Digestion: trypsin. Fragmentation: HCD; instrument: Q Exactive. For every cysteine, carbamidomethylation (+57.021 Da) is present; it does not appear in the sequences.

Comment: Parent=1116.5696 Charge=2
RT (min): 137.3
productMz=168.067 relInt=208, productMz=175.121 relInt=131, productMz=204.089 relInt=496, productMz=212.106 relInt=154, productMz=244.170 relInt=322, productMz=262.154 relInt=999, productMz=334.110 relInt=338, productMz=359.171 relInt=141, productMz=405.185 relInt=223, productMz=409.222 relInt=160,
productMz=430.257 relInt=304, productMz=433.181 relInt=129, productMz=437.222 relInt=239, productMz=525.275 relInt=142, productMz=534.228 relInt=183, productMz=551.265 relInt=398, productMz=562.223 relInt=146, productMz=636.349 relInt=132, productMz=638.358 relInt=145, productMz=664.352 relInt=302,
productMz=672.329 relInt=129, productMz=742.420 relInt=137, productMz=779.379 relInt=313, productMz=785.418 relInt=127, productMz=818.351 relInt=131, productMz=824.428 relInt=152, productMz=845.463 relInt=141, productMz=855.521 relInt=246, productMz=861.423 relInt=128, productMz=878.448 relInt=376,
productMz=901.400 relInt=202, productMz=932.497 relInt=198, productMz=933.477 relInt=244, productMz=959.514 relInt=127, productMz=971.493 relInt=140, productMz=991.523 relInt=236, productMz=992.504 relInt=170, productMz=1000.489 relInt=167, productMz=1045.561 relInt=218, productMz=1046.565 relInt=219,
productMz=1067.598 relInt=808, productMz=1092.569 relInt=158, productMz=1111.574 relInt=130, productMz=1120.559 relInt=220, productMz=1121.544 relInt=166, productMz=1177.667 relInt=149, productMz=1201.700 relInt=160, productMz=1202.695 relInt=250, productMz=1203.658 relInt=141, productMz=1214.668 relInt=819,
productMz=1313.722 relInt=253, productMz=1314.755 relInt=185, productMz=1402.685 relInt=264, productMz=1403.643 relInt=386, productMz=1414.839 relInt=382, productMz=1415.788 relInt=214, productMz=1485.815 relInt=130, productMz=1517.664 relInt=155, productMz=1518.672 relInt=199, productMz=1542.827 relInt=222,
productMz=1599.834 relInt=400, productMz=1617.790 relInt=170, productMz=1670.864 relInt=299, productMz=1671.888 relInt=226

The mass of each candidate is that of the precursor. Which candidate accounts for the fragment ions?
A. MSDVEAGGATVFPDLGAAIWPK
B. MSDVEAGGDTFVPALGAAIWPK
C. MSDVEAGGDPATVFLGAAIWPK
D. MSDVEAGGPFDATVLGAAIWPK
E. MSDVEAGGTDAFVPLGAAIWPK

Option A.

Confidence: 0.99
Identified fragments: [(1214.67, "y11"), (1067.60, "y10"), (1599.83, "y16"), (334.11, "b3"), (244.17, "y2"), (1670.86, "y17"), (1313.72, "y12"), (855.52, "y8"), (405.19, "a4"), (1542.83, "y15"), (534.23, "a5"), (562.22, "b5"), (525.28, "PDLGAA internal"), (742.42, "y7"), (818.35, "b9"), (1485.82, "y14"), (433.18, "b4")]